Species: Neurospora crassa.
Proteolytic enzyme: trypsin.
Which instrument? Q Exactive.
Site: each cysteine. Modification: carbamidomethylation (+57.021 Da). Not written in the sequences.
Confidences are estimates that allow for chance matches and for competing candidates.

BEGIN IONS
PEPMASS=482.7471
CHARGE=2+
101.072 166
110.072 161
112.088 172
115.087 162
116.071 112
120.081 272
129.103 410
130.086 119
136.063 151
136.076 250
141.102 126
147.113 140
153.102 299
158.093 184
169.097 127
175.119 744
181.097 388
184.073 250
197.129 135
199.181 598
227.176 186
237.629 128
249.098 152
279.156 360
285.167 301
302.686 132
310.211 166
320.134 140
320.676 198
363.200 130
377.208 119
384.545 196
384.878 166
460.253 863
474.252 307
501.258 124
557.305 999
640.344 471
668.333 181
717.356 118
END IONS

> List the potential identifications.
LLT[Phospho]PPTSR
Chance of being right: 99%
Next best: none in contention

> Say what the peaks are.
ion	m/z
imm. R-17	112.09
y1-17	158.09
y1	175.12
a2	199.18
b2	227.18
y5^2+	279.16
b3-98	310.21
y6-98^2+	320.68
y3	363.20
y4	460.25
y5	557.31
y6-98	640.34

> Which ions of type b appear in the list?
b2.